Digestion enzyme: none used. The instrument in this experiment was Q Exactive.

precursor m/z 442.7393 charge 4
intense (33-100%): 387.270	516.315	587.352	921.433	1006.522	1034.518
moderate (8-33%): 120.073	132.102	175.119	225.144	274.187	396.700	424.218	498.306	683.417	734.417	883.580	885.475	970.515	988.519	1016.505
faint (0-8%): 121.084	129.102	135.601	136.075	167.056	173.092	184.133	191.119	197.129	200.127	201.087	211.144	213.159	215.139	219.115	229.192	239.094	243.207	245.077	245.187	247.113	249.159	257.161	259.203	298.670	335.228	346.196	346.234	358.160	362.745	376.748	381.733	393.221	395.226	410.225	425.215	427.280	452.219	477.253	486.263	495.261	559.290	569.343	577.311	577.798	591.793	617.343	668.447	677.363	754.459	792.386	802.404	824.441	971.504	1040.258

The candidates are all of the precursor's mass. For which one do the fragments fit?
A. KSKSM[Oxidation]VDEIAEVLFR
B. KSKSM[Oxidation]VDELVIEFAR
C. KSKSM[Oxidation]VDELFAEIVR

C - KSKSM[Oxidation]VDELFAEIVR.

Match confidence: very strong
Peak assignments:
mz,ion
173.09,internal AE-CO
175.12,y1
191.12,internal FA-CO
201.09,internal AE
213.16,internal IV
219.12,internal FA
245.08,internal DE
247.11,internal M[Oxidation]V
257.16,y2-NH3
274.19,y2
358.16,internal DEL
387.27,y3
396.70,b7^2
452.22,b8-H2O^2
498.31,y4-H2O
516.32,y4
569.34,y5-H2O
587.35,y5
677.36,b6
734.42,y6
792.39,b7
921.43,b8
970.52,b9-CH4SO
1006.52,a9
1016.51,b9-H2O
1034.52,b9